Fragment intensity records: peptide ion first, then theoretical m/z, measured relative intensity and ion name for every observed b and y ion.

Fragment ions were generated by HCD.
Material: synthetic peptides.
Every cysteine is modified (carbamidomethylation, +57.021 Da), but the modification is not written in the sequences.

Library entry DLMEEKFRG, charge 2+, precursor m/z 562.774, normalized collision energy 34
229.118 751 b2
232.140 84 y2
254.156 95 y4++
318.677 29 y5++
360.159 99 b3
379.209 198 y3
383.198 71 y6++
448.718 698 y7++
489.201 38 b4
505.260 251 y8++
507.304 322 y4
525.258 33 b8++
636.346 707 y5
765.389 999 y6
896.429 901 y7

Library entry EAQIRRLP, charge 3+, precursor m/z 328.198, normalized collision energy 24
116.071 40 y1
229.155 43 y2
271.182 174 y4++
327.724 999 y5++
391.753 167 y6++
427.272 66 y7++

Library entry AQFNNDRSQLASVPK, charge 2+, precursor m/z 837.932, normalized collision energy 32
147.113 83 y1
200.103 99 b2
244.166 999 y2
343.234 48 y3
347.171 19 b3
430.266 37 y4
461.214 6 b4
493.293 6 y9++
501.303 25 y5
531.242 73 b9++
587.784 82 b10++
623.302 55 b11++
666.818 55 b12++
690.284 7 b6
738.384 29 y13++
846.385 22 b7
933.417 11 b8
985.579 32 y9
1061.476 57 b9
1100.606 6 y10
1174.560 42 b10
1245.597 50 b11
1328.692 6 y12
1332.629 104 b12
1431.698 371 b13
1475.760 7 y13

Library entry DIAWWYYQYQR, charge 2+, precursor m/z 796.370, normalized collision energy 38
175.119 273 y1
229.118 817 b2
300.155 409 b3
303.178 108 y2
466.241 191 y3
486.235 92 b4
594.299 199 y4
672.314 14 b5
757.363 533 y5
920.426 999 y6
1106.505 973 y7
1292.585 187 y8
1363.622 107 y9

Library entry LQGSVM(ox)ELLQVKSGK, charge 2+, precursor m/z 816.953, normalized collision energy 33
147.113 884 y1
242.150 999 b2
291.166 730 y3
299.171 198 b3
419.261 354 y4
518.330 222 y5
574.821 196 y10++
646.388 215 y6
759.472 218 y7
1001.599 277 y9
1148.634 263 y10

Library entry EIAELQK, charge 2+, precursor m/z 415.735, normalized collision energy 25
147.113 144 y1
243.134 69 b2
259.153 6 y4++
275.171 115 y2
294.671 222 y5++
314.171 40 b3
351.213 27 y6++
388.255 476 y3
443.214 8 b4
517.298 347 y4
588.335 999 y5
701.419 21 y6

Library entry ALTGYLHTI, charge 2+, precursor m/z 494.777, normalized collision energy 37
132.102 200 y1
185.128 647 b2
233.150 168 y2
352.192 999 y6++
370.208 726 y3
483.293 141 y4
646.356 106 y5
703.377 184 y6
804.425 203 y7

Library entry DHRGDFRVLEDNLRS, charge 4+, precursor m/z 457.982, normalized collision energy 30
106.050 200 y1
188.121 36 y3++
205.101 154 b3++
233.611 96 b4++
253.093 228 b2
262.151 608 y2
291.125 392 b5++
295.476 117 b7+++
302.656 23 y5++
328.498 136 b8+++
366.193 357 b9+++
375.235 999 y3
409.207 764 b10+++
423.719 26 y7++
442.710 261 b7++
447.550 699 b11+++
466.216 177 b4
473.254 72 y8++
485.564 84 b12+++
489.278 830 y4
492.244 243 b8++
526.278 507 y13+++
548.786 505 b9++
551.304 39 y9++
571.964 180 y14+++
575.292 88 b14+++
581.243 173 b5
604.305 644 y5
613.307 828 b10++
624.838 430 y10++
670.821 670 b11++
682.352 43 y11++
710.863 78 y12++
727.842 239 b12++
733.348 132 y6

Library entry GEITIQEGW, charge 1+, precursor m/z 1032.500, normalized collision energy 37
187.071 999 b2
205.097 397 y1
262.119 503 y2
300.155 584 b3
401.203 701 b4

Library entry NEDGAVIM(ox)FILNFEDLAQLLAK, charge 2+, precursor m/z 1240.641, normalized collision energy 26
218.150 225 y2
244.093 262 b2
331.234 307 y3
444.318 342 y4
487.178 940 b5
572.377 245 y5
586.247 744 b6
756.498 248 y7
846.366 276 b8
993.435 301 b9
1106.519 336 b10
1147.636 285 y10
1261.679 999 y11
1374.763 812 y12
1487.847 247 y13

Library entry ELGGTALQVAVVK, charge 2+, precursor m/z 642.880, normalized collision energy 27
147.113 189 y1
243.134 270 b2
246.181 286 y2
300.155 32 b3
345.250 154 y3
357.177 19 b4
378.753 15 y7++
414.271 14 y8++
416.287 255 y4
458.225 39 b5
464.795 46 y9++
515.355 224 y5
521.816 18 y11++
529.262 36 b6
578.358 51 y12++
643.414 509 y6
756.498 713 y7
770.404 14 b8
827.535 639 y8
928.583 193 y9
940.510 17 b10
985.604 159 y10
1039.578 18 b11
1042.625 999 y11
1155.710 6 y12

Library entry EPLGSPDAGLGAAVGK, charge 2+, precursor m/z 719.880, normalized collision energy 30
147.113 118 y1
204.134 296 y2
227.103 130 b2
303.203 114 y3
374.240 126 y4
397.208 51 b4
445.277 58 y5
478.264 383 y11++
484.240 84 b5
502.298 174 y6
521.780 59 y12++
606.833 53 y14++
615.382 49 y7
655.359 100 y15++
672.404 173 y8
743.441 168 y9
858.468 114 y10
955.521 999 y11
1042.553 124 y12
1099.574 200 y13
1212.658 74 y14

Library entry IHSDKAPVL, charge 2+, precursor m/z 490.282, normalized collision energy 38
132.102 92 y1
231.170 104 y2
251.150 999 b2
326.674 32 b6++
328.223 495 y3
338.182 89 b3
375.201 204 b7++
399.260 106 y4
424.735 137 b8++
433.740 291 y8++
453.209 67 b4
527.355 27 y5
581.304 71 b5
642.382 23 y6
652.341 186 b6
729.414 92 y7
749.394 7 b7
848.462 18 b8
866.473 16 y8